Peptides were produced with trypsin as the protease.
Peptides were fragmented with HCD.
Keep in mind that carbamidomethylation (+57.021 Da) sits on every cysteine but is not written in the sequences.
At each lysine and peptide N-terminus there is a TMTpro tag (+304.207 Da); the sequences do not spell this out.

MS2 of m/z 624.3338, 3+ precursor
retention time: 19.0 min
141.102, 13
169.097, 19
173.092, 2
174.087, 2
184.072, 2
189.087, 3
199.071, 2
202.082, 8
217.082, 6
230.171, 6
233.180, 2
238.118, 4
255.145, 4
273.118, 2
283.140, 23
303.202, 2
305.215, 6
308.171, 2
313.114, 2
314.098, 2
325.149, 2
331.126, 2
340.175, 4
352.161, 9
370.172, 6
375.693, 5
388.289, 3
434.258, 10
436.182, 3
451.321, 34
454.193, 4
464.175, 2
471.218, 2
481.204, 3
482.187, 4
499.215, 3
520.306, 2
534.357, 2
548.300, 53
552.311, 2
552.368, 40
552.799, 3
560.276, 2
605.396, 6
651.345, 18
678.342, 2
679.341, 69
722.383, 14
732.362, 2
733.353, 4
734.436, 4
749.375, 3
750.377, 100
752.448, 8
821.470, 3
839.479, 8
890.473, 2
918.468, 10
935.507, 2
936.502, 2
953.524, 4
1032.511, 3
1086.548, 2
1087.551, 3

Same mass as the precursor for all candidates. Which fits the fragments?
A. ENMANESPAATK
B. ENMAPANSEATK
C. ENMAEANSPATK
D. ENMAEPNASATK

Option: B; peptide: ENMAPANSEATK. Counting the matched b and y ions gives 6 for A, 11 for B, 6 for C and 6 for D.

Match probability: 99%
Marked peaks: 141.102 [int(AP-CO)] | 169.097 [int(AP)] | 173.092 [int(AT)] | 174.087 [int(NS-CO)] | 184.072 [int(NS-H2O)] | 189.087 [int(SE-CO)] | 199.071 [int(SE-H2O)] | 202.082 [int(NS)] | 217.082 [int(SE)] | 273.118 [int(ANS)] | 283.140 [int(PAN)] | 303.202 [y(3)-H2O²⁺] | 305.215 [cleaved tag] | 313.114 [int(NSE-H2O)] | 331.126 [int(NSE)] | 370.172 [int(PANS)] | 434.258 [b(1)] | 451.321 [y(1)] | 499.215 [int(PANSE)] | 520.306 [a(2)] | 534.357 [y(2)-H2O] | 548.300 [b(2)] | 552.311 [y(8)-H2O²⁺] | 552.368 [y(2)] | 552.799 [y(8)-NH3²⁺] | 605.396 [y(3)-H2O] | 651.345 [a(3)] | 679.341 [b(3)] | 722.383 [a(4)] | 732.362 [b(4)-H2O] | 733.353 [b(4)-NH3] | 734.436 [y(4)-H2O] | 750.377 [b(4)] | 752.448 [y(4)] | 821.470 [y(5)-H2O] | 839.479 [y(5)] | 890.473 [a(6)] | 918.468 [b(6)] | 935.507 [y(6)-H2O] | 936.502 [y(6)-NH3] | 953.524 [y(6)] | 1032.511 [b(7)]